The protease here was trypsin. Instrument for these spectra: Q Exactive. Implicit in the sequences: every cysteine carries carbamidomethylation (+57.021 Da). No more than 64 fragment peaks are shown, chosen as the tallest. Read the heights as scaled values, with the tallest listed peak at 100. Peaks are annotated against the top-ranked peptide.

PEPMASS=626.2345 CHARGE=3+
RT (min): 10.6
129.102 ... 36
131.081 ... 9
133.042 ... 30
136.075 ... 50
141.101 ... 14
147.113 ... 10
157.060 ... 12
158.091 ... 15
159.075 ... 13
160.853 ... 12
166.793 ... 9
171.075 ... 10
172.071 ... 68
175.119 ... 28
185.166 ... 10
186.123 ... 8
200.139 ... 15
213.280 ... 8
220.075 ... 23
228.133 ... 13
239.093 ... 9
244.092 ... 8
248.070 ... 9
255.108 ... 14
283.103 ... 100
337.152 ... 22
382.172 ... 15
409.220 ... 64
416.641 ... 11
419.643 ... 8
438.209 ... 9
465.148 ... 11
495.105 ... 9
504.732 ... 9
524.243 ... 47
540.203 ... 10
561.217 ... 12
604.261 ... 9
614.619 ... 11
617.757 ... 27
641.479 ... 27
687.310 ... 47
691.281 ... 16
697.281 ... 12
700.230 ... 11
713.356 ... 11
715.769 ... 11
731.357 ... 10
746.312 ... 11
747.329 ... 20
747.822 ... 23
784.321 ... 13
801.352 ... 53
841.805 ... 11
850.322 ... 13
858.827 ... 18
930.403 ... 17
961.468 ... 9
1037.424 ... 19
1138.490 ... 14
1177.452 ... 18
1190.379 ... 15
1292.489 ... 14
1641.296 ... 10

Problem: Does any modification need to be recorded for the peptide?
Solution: Nope.

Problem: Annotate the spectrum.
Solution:
175.119: y1
409.220: y3
524.243: y4
687.310: y5
801.352: y6
930.403: y7
1177.452: y9
1292.489: y10
858.827: y14 2+
248.070: b2
700.230: b6
1190.379: b10
158.091: y1-NH3
784.321: y6-NH3
850.322: y14-NH3 2+
465.148: b8-H2O 2+
133.042: a1
220.075: a2
131.081: SA-CO internal
159.075: SA internal
244.092: EN internal
136.075: Y immonium

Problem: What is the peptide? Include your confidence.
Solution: {"CSAEHDCSENYDSFR": "almost certain, 99%"}